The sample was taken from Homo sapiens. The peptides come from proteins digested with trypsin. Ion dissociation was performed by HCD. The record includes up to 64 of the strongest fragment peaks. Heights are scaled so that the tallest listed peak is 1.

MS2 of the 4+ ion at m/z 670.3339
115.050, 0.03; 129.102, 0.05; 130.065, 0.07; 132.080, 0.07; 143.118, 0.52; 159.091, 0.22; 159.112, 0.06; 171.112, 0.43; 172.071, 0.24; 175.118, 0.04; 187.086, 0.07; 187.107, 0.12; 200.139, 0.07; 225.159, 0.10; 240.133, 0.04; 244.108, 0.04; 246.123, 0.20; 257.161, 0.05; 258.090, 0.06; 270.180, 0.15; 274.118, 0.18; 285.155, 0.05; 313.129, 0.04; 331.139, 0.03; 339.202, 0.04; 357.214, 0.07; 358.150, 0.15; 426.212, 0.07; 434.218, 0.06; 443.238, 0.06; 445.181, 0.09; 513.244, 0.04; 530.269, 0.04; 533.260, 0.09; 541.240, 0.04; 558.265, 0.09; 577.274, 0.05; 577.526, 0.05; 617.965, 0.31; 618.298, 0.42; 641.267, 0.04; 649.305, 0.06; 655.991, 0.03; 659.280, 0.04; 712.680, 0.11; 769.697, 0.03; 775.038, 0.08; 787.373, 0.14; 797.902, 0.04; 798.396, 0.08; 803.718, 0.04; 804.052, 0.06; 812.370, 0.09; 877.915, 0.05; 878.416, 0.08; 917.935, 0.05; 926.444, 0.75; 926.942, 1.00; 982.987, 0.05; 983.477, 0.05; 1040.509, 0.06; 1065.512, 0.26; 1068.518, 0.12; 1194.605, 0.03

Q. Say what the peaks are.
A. 175.118 = y1, 434.218 = y3, 649.305 = y5, 812.370 = y6, 1065.512 = y9, 533.260 = y9^2, 797.902 = y14^2, 877.915 = y15^2, 926.444 = y16^2, 617.965 = y16^3, 982.987 = y17^2, 1068.518 = y19^2, 712.680 = y19^3, 803.718 = y21^3, 171.112 = b2, 270.180 = b3, 357.214 = b4, 917.935 = y16-NH3^2, 339.202 = b4-H2O, 798.396 = b15-H2O^2, 143.118 = a2, 159.112 = int VS-CO, 172.071 = int GN, 187.107 = int VS, 244.108 = int WG, 246.123 = int SW-CO, 258.090 = int PC(cam), 274.118 = int SW, 285.155 = int GNI, 313.129 = int SWG-H2O, 331.139 = int SWG, 358.150 = int WGN, 445.181 = int SWGN, 659.280 = int PC(cam)GSKE, 159.091 = W immonium, 618.298 = y16^3 iso1, 804.052 = y21^3 iso1, 878.416 = y15^2 iso1, 926.942 = y16^2 iso1

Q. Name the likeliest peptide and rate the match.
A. GLVSWGNIPC(cam)GSKEKPGVYTNVC(cam)R - confident

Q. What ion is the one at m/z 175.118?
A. m/z 175.118 represents y1, namely the last residue (R), charge 1+.